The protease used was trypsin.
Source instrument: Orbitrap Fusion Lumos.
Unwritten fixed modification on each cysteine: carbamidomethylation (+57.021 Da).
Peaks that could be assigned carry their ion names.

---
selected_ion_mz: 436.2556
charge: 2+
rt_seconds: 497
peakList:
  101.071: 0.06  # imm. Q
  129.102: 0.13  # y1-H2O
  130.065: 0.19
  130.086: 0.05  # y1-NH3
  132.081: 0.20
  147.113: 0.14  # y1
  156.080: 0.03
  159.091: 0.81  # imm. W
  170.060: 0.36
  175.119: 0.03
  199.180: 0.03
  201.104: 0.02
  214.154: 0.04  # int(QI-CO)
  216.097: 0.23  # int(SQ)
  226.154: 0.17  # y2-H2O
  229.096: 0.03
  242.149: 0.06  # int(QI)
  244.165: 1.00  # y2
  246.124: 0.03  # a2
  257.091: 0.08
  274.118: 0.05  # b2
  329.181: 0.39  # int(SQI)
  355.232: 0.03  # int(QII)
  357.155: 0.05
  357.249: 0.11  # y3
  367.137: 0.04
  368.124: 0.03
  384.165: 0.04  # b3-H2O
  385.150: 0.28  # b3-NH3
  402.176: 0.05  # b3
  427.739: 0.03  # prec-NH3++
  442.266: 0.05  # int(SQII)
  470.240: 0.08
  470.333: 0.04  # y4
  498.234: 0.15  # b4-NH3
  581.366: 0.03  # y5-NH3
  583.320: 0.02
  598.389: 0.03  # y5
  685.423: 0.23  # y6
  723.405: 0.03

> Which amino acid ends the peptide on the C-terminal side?
Lysine, i.e. K.

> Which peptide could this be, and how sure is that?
{"WSQIIPK": "99%"}

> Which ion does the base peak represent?
Assignment for m/z 244.165: y2, i.e. the last 2 residues (PK), charge 1+.

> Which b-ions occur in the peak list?
b2 and b3.

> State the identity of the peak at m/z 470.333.
mz=470.333; ion=y4; description=the last 4 residues (IIPK), charge 1+